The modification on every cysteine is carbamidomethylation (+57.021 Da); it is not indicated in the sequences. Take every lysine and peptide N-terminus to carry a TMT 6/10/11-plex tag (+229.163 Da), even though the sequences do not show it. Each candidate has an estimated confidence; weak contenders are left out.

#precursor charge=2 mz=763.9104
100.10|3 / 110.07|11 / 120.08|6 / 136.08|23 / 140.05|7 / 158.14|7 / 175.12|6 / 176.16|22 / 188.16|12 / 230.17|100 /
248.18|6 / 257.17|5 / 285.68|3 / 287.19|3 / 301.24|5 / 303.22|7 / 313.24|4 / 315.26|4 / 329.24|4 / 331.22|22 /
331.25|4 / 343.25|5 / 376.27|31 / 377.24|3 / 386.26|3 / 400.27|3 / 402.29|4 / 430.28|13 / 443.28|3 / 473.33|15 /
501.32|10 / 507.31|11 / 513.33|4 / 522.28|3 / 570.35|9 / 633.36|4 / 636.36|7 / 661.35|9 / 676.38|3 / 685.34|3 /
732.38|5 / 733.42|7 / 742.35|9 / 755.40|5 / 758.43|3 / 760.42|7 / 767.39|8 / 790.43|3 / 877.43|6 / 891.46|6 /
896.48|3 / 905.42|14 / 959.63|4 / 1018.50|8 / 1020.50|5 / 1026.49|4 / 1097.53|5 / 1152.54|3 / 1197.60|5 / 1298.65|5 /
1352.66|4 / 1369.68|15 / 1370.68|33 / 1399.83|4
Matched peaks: 376.27 y1 +K, 507.31 y2 +M, 636.36 y3 +E, 767.39 y4 +M, 1026.49 y6 +CV, 1097.53 y7 +A, 331.22 b1 +T, 430.28 b2 +V, 501.32 b3 +A, 661.35 b4 +C, 760.42 b5 +V, 891.46 b6 +M, 1020.50 b7 +E, 303.22 a1, 402.29 a2, 473.33 a3, 633.36 a4, 230.17 whole tag
Ranked matches:
- TVACVMEMK | 99%
PTMs: only the fixed ones | Calculated monoisotopic mass: 1525.8072 Da | Precursor mass error: -0.6 ppm | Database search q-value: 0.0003 | Precursor neutral mass: 1525.806 Da

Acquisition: organism=Nematostella vectensis. Sample details: material: decellularized mesoglea (extracellular matrix). Proteins were proteolysed with trypsin. The instrument in this experiment was Q Exactive.